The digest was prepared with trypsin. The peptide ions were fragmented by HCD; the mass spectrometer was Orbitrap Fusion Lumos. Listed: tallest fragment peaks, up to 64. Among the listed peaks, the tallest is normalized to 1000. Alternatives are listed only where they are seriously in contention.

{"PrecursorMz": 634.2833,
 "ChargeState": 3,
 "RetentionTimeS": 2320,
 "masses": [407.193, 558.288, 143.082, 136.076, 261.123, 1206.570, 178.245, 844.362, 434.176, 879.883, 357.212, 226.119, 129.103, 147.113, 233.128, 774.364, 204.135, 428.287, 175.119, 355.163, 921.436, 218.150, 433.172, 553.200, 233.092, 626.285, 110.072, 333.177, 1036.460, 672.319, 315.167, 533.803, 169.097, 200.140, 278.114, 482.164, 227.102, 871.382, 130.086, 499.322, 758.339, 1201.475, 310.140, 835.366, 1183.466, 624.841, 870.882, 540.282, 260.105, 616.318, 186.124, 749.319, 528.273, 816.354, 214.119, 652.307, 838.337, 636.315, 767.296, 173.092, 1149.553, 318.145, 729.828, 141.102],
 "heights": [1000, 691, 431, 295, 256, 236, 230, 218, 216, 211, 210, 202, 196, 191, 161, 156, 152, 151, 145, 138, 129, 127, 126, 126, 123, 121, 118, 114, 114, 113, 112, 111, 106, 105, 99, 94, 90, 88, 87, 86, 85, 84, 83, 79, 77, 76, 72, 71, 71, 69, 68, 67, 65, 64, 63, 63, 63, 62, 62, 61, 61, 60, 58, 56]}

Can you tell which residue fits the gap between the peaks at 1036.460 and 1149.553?
The two peaks differ by 113.093; this matches leucine or isoleucine (L/I), residue mass 113.084.

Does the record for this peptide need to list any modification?
Negative.

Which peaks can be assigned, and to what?
m/z 110.072: immonium H
m/z 129.103: y(1)-H2O+
m/z 130.086: y(1)-NH3+
m/z 143.082: b(2)+
m/z 147.113: y(1)+
m/z 186.124: a(3)+
m/z 204.135: y(2)+
m/z 214.119: b(3)+
m/z 315.167: y(3)-H2O+
m/z 333.177: y(3)+
m/z 355.163: internal EPQ
m/z 540.282: y(5)-H2O+
m/z 558.288: y(5)+
m/z 672.319: y(12)++
m/z 729.828: y(13)++
m/z 758.339: y(14)++
m/z 774.364: y(7)+
m/z 835.366: y(16)-H2O++
m/z 844.362: y(16)++
m/z 870.882: y(17)-H2O++
m/z 871.382: y(17)-H2O++ 13C
m/z 879.883: y(17)++
m/z 921.436: y(8)+
m/z 1036.460: y(9)+
m/z 1149.553: y(10)+
m/z 1206.570: y(11)+

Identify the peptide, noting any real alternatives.
AAAGDGDHGLDFSEPQEGK (99%)